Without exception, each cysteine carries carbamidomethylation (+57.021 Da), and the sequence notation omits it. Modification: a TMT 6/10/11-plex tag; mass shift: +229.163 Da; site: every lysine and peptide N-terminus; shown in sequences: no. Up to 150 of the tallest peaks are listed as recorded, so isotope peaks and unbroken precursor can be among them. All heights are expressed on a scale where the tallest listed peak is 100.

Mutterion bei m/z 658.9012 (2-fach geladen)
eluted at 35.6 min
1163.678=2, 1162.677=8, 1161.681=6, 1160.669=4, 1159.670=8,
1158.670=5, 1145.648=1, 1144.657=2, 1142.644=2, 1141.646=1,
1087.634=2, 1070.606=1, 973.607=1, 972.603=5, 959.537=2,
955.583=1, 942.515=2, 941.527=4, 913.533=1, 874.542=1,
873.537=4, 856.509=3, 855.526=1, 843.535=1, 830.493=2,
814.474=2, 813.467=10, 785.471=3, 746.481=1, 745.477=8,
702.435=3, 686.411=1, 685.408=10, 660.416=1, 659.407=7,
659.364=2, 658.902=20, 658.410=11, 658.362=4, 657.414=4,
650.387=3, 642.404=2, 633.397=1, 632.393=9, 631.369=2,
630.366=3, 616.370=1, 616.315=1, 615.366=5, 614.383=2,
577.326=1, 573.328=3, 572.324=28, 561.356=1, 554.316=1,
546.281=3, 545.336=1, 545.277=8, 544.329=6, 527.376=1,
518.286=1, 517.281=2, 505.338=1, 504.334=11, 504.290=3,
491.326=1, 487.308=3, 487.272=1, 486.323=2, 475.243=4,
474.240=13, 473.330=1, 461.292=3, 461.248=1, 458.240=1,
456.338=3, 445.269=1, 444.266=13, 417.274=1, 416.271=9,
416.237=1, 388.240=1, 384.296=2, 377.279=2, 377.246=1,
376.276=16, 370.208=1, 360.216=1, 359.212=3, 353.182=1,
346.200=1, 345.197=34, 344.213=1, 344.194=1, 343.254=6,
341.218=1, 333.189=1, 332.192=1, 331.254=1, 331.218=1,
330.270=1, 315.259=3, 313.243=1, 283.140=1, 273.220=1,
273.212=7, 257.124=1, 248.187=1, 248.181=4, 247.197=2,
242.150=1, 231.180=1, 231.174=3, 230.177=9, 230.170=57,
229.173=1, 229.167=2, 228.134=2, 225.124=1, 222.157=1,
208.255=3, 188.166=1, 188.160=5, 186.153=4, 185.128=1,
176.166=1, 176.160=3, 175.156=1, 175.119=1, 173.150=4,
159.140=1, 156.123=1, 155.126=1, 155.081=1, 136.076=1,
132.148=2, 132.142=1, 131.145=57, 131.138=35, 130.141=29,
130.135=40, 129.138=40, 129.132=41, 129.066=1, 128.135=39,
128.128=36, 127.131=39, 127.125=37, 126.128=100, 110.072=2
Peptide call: DVQLQQK
Estimated probability: 99%
Monoisotopic mass: 1315.7865 Da | Cleavages seen: 6 of 6 | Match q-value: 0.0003 | Protein match: Golgin subfamily B member 1 (GOLGB1, Q14789) | Protein positions: 72-78 | Protein's organism: Homo sapiens | Observed mass: 1315.788 Da | Order taken from the database: none
Ion assignments:
  126.128 reporter ion
  127.125 reporter ion
  127.131 reporter ion
  128.128 reporter ion
  128.135 reporter ion
  129.132 reporter ion
  129.138 reporter ion
  130.135 reporter ion
  130.141 reporter ion
  131.138 reporter ion
  131.145 reporter ion
  132.142 reporter ion+i
  132.148 reporter ion+i
  228.134 int(VQ)
  230.170 tag ion
  231.174 tag ion+i
  242.150 int(QL)
  257.124 int(QQ)
  341.218 int(VQL)
  345.197 b1
  346.200 b1+i
  370.208 int(QLQ)
  376.276 y1
  377.279 y1+i
  416.271 a2
  417.274 a2+i
  444.266 b2
  445.269 b2+i
  486.323 y2-18
  487.308 y2-17
  504.334 y2
  505.338 y2+i
  544.329 a3
  545.336 a3+i
  554.316 b3-18
  572.324 b3
  573.328 b3+i
  614.383 y3-18
  615.366 y3-17
  616.370 y3-17+i
  632.393 y3
  633.397 y3+i
  650.387 parent-17(2+)
  657.414 a4
  658.902 parent(2+)
  659.407 parent(2+)+i
  685.408 b4
  686.411 b4+i
  745.477 y4
  746.481 y4+i
  785.471 a5
  813.467 b5
  814.474 b5+i
  856.509 y5-17
  873.537 y5
  874.542 y5+i
  913.533 a6
  941.527 b6
  955.583 y6-17
  972.603 y6
  973.607 y6+i

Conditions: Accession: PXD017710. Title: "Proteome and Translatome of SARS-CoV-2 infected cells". Derived from Homo sapiens. The sample: run type: fraction series; material: cells; fraction: 4. Enzymatic digestion was performed using trypsin. The measurements used Q Exactive HF as the mass spectrometer and HCD for fragmentation.